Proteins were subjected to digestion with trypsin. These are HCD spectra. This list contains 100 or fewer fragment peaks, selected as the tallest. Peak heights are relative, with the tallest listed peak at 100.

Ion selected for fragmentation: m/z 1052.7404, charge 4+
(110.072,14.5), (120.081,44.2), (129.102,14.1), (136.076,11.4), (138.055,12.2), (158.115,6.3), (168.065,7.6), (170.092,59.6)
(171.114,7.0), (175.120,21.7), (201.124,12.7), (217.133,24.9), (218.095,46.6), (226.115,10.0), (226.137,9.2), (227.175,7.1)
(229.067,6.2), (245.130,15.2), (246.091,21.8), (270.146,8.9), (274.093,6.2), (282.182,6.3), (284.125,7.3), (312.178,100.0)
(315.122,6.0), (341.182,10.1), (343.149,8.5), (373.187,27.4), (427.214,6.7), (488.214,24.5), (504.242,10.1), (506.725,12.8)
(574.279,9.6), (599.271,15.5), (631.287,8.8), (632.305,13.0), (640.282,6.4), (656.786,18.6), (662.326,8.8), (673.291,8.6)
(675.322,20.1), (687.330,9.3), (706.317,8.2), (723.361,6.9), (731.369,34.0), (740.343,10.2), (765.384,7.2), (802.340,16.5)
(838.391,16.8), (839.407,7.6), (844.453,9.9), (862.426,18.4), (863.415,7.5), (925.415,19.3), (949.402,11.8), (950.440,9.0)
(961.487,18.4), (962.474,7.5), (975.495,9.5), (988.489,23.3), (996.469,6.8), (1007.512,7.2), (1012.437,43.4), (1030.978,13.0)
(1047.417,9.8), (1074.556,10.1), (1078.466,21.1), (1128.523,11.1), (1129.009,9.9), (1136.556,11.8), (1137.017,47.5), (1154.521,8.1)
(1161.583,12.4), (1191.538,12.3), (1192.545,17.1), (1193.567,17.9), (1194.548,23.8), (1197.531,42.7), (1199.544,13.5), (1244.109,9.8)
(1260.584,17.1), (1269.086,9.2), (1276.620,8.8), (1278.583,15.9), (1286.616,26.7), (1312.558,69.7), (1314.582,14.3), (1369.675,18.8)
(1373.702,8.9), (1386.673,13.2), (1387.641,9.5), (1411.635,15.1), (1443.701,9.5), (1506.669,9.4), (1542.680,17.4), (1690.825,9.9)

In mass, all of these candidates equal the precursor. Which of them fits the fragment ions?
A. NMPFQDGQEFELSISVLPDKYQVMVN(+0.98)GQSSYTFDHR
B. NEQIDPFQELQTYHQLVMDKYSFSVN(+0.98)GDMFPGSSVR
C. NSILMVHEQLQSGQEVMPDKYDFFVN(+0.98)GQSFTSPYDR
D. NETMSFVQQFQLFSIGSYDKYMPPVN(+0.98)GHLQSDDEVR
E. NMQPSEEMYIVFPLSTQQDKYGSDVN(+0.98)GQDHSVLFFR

The answer is A, NMPFQDGQEFELSISVLPDKYQVMVN(+0.98)GQSSYTFDHR.

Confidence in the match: firm
Matched peaks: imm H at 110.072 | imm F at 120.081 | imm Y at 136.076 | y_1 at 175.120 | int(LS) at 201.124 | int(PF-CO) at 217.133 | a_2 at 218.095 | b_2-NH3 at 229.067 | int(PF) at 245.130 | b_2 at 246.091 | y_2 at 312.178 | int(PDK) at 341.182 | b_3 at 343.149 | int(PFQ) at 373.187 | int(PFQD) at 488.214 | y_8++ at 506.725 | y_4 at 574.279 | y_10++ at 599.271 | int(PDKYQ) at 632.305 | y_11++ at 656.786 | int(PFQDGQ) at 673.291 | y_5 at 675.322 | y_12++ at 706.317 | int(PDKYQV) at 731.369 | y_6 at 838.391 | y_7 at 925.415 | y_25+++ at 962.474 | y_8 at 1012.437 | y_17++ at 1030.978 | b_9 at 1047.417 | y_19-NH3++ at 1128.523 | y_19++ at 1137.017 | y_20++ at 1193.567 | y_10 at 1197.531 | y_22++ at 1286.616 | y_11 at 1312.558 | y_24++ at 1386.673 | y_12 at 1411.635 | y_13 at 1542.680